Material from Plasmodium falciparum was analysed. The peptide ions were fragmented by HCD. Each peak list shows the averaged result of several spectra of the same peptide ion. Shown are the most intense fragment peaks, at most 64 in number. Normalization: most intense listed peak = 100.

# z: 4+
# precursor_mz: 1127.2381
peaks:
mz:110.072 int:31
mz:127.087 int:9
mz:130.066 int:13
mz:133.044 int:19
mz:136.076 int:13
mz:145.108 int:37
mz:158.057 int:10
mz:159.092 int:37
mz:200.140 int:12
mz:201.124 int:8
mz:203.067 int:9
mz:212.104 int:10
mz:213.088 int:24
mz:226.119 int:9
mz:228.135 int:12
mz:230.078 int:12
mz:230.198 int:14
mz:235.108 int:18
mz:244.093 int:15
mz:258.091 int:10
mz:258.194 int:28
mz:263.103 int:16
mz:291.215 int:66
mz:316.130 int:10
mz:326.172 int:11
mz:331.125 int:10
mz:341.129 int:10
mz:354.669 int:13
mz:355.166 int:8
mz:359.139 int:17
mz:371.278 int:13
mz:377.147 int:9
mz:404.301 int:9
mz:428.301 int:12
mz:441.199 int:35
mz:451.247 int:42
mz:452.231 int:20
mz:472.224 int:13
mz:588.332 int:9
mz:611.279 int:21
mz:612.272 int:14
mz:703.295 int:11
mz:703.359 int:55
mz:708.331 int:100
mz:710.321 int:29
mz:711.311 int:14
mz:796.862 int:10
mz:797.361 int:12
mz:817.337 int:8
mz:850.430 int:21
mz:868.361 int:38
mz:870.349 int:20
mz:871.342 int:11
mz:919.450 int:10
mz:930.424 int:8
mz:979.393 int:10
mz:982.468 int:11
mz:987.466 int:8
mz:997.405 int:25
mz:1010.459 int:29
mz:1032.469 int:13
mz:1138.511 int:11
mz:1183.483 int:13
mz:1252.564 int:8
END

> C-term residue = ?
Residue: lysine (K).

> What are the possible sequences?
(+144.10)-LLGC(+57.02)DFC(+57.02)PNSFHPTC(+57.02)LPDLDFDNISDQWEC(+57.02)PC(+57.02)C(+57.02)K(+144.10)
Conf.: 0.99

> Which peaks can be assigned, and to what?
291.215 -> y1, 451.247 -> y2, 611.279 -> y3, 708.331 -> y4, 354.669 -> y4^2, 868.361 -> y5, 997.405 -> y6, 1183.483 -> y7, 258.194 -> b1, 371.278 -> b2, 428.301 -> b3, 588.332 -> b4, 703.359 -> b5, 850.430 -> b6, 1010.459 -> b7, 796.862 -> b12^2, 1032.469 -> b16^2, 1138.511 -> b18^2, 1252.564 -> b20^2, 979.393 -> y6-H2O, 230.198 -> a1, 982.468 -> a7, 200.140 -> internal NI-CO, 201.124 -> internal IS, 203.067 -> internal SD, 212.104 -> internal PN, 213.088 -> internal PD, 228.135 -> internal NI, 230.078 -> internal DN, 235.108 -> internal SF, 244.093 -> internal DQ, 258.091 -> internal C(+57.02)P, 263.103 -> internal DF, 316.130 -> internal WE, 326.172 -> internal LPD, 331.125 -> internal SDQ, 341.129 -> internal PTC(+57.02)-H2O, 359.139 -> internal PTC(+57.02), 377.147 -> internal FDN, 441.199 -> internal PDLD, 472.224 -> internal PTC(+57.02)L, 703.295 -> internal PDLDFD, 110.072 -> H immonium, 133.044 -> C(cam) immonium, 159.092 -> W immonium, 145.108 -> intact tag, 355.166 -> y4^2+i, 612.272 -> y3+i, 797.361 -> b12^2+i

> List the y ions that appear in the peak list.
y1, y2, y3, y4, y5, y6 and y7.

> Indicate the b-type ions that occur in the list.
b1, b2, b3, b4, b5, b6, b7, b12, b16, b18 and b20.

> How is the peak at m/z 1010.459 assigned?
Ion: b7. m/z: 1010.459. Corresponds to the first 7 residues (LLGCDFC), charge 1+.